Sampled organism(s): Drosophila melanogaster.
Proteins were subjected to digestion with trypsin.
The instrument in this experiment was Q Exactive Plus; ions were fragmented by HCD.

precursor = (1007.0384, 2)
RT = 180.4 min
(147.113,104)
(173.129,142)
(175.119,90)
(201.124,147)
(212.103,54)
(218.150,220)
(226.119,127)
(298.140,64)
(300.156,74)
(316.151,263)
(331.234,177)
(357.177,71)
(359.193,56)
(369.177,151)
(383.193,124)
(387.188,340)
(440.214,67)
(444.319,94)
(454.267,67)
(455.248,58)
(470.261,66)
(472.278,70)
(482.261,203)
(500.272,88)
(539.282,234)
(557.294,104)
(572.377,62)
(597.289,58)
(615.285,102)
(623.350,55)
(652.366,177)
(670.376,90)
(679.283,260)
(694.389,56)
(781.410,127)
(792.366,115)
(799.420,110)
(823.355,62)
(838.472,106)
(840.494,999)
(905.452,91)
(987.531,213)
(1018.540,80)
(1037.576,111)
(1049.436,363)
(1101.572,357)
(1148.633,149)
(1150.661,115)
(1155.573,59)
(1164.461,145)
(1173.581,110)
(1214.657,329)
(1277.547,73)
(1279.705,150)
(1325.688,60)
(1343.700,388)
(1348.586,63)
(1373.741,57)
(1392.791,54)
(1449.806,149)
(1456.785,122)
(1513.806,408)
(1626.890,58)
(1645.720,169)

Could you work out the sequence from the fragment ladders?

The precursor m/z of 1007.0384 at charge 2+ translates to a neutral mass of 2012.062 Da.

The y series goes from the C-terminus, and its starting value is water plus a proton (19.018):
y1 147.113: +128.095 = K
y2 218.150: +71.037 = A
y3 331.234: +113.084 = L/I
y4 444.319: +113.085 = L/I
y5 572.377: +128.058 = Q
y 840.494: +268.117 = tentatively H + M, order unknown
y 987.531: +147.037 = M(+15.99)
y 1101.572: +114.041 = N
y 1214.657: +113.085 = L/I
y 1343.700: +129.043 = E
y 1456.785: +113.085 = L/I
y 1513.806: +57.021 = G
y 1626.890: +113.084 = L/I
Gap between the last y ion and the whole peptide (MH+): 386.18 = residues not identified by this step

b series, read from the N-terminus, starting from a proton (1.007):
b2 201.124: +200.117 = tentatively L/I + S, or T + V, order unknown
b3 316.151: +115.027 = D
b4 387.188: +71.037 = A
b5 500.272: +113.084 = L/I
b6 557.294: +57.022 = G
b7 670.376: +113.082 = L/I
b8 799.420: +129.044 = E
b 1173.581: +374.161 = residues not identified by this step

The steps fix [200.117]DALGLELNM[Oxidation][268.117]QLLAK, where a mass stands for residues that they leave open. Mass does not tell L from I, so L stands for either.

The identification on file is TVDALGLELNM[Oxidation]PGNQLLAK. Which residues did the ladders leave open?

Gap 200.117 -> TV (200.116)
Gap 268.117 -> PGN (268.117)
Whole peptide: calculated 2012.061 Da, measured 2012.062.

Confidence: 0.99
Explained peaks: 840.494: y(8), 1513.806: y(14), 1343.700: y(12), 1101.572: y(10), 387.188: b(4), 1214.657: y(11), 316.151: b(3), 539.282: b(6)-H2O, 218.150: y(2), 987.531: y(9), 482.261: b(5)-H2O, 652.366: b(7)-H2O, 331.234: y(3), 369.177: b(4)-H2O, 1279.705: y(12)-CH4SO, 1449.806: y(14)-CH4SO, 201.124: b(2), 173.129: a(2), 781.410: b(8)-H2O, 1456.785: y(13), 1150.661: y(11)-CH4SO, 1037.576: y(10)-CH4SO, 1173.581: b(11), 799.420: b(8), 557.294: b(6), 147.113: y(1), 444.319: y(4), 670.376: b(7), 500.272: b(5), 300.156: int(DAL), 357.177: int(ELN), 472.278: a(5), 470.261: int(LELN), 298.140: b(3)-H2O, 572.377: y(5), 1325.688: y(12)-H2O, 1155.573: b(11)-H2O, 1626.890: y(15), 359.193: a(4), 623.350: int(PGNQLL), 1392.791: y(13)-CH4SO
Likely co-fragmented peptide: FNQM[Oxidation]C[Nethylmaleimide]DILLIGNGM[Oxidation]ER/2 at m/z 1005.96, with 175.119: y(1), 679.283: y(6), 792.366: y(7), 905.452: y(8), 1018.540: y(9)